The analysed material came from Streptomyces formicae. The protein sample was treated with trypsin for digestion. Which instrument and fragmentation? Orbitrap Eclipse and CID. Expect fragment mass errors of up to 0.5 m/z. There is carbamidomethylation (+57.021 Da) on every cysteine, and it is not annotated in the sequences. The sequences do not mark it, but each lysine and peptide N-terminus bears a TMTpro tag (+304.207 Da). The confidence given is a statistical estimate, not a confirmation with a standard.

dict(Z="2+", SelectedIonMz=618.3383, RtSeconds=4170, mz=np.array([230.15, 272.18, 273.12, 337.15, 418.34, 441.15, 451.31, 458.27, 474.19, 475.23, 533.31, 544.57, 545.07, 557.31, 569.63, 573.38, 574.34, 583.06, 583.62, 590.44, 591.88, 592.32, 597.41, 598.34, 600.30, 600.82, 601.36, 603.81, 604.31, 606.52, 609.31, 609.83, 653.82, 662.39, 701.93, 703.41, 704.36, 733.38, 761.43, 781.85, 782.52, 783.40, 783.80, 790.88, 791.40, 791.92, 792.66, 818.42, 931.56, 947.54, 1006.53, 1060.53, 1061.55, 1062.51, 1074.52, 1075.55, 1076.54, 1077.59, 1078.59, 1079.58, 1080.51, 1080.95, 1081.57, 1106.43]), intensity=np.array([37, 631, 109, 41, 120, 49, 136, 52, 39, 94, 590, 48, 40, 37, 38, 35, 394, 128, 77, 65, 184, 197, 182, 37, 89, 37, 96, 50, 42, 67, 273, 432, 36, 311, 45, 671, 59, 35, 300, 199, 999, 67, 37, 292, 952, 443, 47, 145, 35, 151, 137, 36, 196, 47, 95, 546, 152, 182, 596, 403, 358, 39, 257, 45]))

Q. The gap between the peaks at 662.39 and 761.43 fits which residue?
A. The step is 99.04; valine (V) has residue mass 99.07 and matches it.

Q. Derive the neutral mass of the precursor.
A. Evaluating 2 × (m/z − 1.00728) gives 1234.662 Da.

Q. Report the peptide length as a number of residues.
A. It contains 7 residues.

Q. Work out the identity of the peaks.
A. {"272.18": "y2-NH3", "418.34": "b1", "458.27": "y3-NH3", "475.23": "y3", "533.31": "b2", "557.31": "y4-NH3", "574.34": "y4", "609.83": "parent-H2O++", "662.39": "b3", "703.41": "y5", "704.36": "y5 iso1", "761.43": "b4", "818.42": "y6", "947.54": "b5", "1061.55": "b6", "1062.51": "b6 iso1"}

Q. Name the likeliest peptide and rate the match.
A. LDEVWNR, very strong

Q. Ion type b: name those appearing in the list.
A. b1, b2, b3, b4, b5 and b6.

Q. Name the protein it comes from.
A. DNA-directed RNA polymerase subunit beta' (rpoC, A0ABY3WDV2), residues 219 to 225.